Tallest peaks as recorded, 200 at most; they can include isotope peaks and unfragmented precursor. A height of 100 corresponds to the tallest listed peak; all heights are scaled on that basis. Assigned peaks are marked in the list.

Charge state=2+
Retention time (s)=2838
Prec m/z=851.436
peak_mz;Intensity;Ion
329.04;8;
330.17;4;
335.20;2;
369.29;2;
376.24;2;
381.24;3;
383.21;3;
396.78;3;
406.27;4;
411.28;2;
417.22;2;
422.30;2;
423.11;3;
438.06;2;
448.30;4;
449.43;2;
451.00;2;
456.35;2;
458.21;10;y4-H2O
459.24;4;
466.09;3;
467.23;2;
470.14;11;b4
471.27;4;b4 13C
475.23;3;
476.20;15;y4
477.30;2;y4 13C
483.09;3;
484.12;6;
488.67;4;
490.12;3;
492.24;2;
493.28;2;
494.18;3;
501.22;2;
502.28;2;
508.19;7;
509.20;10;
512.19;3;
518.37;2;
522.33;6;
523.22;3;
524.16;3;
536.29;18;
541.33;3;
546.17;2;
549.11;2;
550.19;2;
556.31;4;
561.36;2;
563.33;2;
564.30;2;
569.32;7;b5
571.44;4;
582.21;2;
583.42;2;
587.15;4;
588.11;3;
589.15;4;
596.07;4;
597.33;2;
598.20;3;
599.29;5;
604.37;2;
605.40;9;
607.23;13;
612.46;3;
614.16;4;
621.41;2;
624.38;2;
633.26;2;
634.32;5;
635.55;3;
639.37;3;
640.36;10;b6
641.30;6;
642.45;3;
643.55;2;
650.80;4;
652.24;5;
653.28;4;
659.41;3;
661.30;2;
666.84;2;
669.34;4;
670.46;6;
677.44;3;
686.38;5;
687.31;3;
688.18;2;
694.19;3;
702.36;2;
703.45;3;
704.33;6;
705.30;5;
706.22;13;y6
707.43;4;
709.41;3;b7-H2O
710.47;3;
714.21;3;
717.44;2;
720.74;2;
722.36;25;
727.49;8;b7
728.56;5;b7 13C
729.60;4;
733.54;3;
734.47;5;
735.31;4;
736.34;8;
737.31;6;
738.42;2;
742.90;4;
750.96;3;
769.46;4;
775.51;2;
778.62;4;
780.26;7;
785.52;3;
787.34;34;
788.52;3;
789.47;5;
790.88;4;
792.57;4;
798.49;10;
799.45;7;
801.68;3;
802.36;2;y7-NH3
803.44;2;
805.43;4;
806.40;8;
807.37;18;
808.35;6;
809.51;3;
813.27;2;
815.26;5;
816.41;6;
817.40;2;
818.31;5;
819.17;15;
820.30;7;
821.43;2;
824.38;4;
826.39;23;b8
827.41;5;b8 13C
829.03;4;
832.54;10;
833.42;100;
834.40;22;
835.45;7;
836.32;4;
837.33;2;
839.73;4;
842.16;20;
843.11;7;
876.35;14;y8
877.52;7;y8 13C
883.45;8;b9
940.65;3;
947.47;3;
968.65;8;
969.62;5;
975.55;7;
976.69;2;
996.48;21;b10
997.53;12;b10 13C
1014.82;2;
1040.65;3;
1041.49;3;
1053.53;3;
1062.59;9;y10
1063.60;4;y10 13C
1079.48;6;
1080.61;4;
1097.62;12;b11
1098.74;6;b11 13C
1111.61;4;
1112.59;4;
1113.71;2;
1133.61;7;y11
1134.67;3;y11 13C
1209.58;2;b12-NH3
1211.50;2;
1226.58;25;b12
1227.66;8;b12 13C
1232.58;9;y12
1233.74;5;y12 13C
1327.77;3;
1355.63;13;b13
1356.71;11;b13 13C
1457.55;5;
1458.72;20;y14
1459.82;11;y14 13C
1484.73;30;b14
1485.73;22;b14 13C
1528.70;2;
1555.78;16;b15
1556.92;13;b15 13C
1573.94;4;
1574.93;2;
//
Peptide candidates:
* SRPEVASVGLTEEEAK (prob. 0.99)
PTMs: none
Chemical formula: C71H120N20O28
Calculated monoisotopic mass: 1700.8581 Da
Intensity explained: 33%
Backbone bonds with an ion: 13 of 15
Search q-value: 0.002
Source protein: Dihydrolipoyl dehydrogenase (HNR31_000138, A0A7W0BYF8)
Residues: 360-375
Species: Thermaerobacillus caldiproteolyticus
Precursor neutral mass: 1700.857 Da
Cleavage: one end was not made by the enzyme
Residues whose order the peaks leave open: S1-R2, P3-E4

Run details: Sampled organism(s): Thermaerobacillus caldiproteolyticus. Culture supernatant after 12 h at 55°C in casein medium; proteins precipitated with TCA/acetone, denatured in guanidine-HCl, reduced, alkylated, trypsin digested, ZipTip C18 desalted; LC-MS/MS on LTQ Orbitrap Elite. Sample details: strain: 1A02591; material: culture supernatant (secretome); medium: casein medium (0.3% casein, 0.2% yeast extract, artificial seawater, pH 7.5); time: 12 h growth at 55°C; extract: TCA/acetone precipitated proteins, trypsin digest; genome: JAEILW000000000. The digestion used trypsin. The measurements used LTQ Orbitrap Elite as the mass spectrometer and CID for fragmentation. MS2 resolution: low (0.5 m/z tolerance).